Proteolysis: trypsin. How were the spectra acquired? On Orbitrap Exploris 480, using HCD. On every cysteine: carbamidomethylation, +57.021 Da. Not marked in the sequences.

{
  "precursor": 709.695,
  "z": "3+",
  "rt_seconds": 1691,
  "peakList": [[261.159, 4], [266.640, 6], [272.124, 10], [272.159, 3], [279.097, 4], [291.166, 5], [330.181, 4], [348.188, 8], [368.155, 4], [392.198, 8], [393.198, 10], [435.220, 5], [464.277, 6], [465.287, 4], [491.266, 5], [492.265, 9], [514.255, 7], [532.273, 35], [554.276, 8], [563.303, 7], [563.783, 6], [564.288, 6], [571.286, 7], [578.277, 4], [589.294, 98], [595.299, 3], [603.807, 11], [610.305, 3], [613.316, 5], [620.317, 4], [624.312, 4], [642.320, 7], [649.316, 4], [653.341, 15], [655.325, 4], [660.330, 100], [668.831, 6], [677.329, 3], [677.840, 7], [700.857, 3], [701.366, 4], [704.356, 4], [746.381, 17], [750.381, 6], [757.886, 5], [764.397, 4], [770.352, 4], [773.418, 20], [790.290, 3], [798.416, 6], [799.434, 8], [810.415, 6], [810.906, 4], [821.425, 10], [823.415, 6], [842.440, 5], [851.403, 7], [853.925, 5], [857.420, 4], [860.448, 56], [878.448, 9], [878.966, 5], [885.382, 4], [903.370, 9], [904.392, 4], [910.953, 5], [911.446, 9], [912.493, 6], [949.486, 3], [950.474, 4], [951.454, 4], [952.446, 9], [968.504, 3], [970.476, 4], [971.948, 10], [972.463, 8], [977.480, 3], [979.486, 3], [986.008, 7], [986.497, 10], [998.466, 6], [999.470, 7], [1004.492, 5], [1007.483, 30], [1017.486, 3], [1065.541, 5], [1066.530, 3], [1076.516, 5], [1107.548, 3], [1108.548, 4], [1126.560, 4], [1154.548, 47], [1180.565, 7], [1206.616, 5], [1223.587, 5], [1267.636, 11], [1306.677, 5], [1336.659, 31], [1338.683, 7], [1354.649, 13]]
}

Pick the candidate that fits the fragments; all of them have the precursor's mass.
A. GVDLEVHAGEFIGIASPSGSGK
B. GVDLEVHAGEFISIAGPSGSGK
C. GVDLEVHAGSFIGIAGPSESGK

The answer is B.

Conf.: confident, 99%
Explained peaks: 660.330 is y8, 589.294 is y7, 860.448 is y10, 1154.548 is b11, 532.273 is y6, 1336.659 is b13-H2O, 1007.483 is b10, 773.418 is y9, 1267.636 is b12, 821.425 is b8, 272.124 is b3, 878.448 is b9, 348.188 is y4, 642.320 is y8-H2O, 677.840 is b13++, 514.255 is b5, 986.008 is y20++, 571.286 is y7-H2O, 266.640 is y6++, 668.831 is b13-H2O++, 798.416 is b16++, 750.381 is b7, 291.166 is y3, 435.220 is y5, 757.886 is y16++, 1306.677 is y14, 613.316 is b6, 842.440 is y10-H2O, 330.181 is y4-H2O, 1126.560 is a11, 261.159 is FI internal, 977.480 is y20-NH3++, 979.486 is a10, 272.159 is SIA internal